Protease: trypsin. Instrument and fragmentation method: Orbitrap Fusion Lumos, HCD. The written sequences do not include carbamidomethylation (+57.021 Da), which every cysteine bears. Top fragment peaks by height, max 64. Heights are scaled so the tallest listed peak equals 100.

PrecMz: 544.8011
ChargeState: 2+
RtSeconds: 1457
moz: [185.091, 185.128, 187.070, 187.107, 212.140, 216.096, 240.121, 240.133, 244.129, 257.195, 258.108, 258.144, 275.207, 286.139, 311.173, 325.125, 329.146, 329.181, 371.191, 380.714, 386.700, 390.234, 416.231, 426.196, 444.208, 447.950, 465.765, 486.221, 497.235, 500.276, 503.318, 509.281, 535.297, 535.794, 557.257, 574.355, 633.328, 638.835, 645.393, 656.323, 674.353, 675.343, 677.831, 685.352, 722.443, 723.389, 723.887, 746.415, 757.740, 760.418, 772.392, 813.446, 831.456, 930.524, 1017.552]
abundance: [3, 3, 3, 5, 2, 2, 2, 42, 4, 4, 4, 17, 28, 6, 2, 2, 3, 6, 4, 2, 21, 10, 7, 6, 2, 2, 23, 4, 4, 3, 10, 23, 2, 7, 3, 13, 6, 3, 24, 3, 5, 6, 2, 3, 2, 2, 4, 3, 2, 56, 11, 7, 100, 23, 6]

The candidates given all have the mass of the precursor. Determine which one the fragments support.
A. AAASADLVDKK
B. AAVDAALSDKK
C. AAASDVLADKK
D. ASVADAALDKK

The answer is D, ASVADAALDKK. The b and y ion matches total 4 for A, 4 for B, 5 for C and 16 for D.

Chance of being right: 0.99
Fragment assignments:
275.207  y2
390.234  y3
503.318  y4
574.355  y5
645.393  y6
760.418  y7
380.714  y7(2+)
831.456  y8
416.231  y8(2+)
930.524  y9
465.765  y9(2+)
1017.552  y10
509.281  y10(2+)
258.144  b3
329.181  b4
444.208  b5
257.195  y2-H2O
813.446  y8-H2O
500.276  y10-H2O(2+)
240.133  b3-H2O
311.173  b4-H2O
426.196  b5-H2O
497.235  b6-H2O
535.794  parent-H2O(2+)
185.128  int AL
187.070  int AD
187.107  int SV
244.129  int DK
258.108  int ADA
286.139  int VAD
329.146  int ADAA
371.191  int DAAL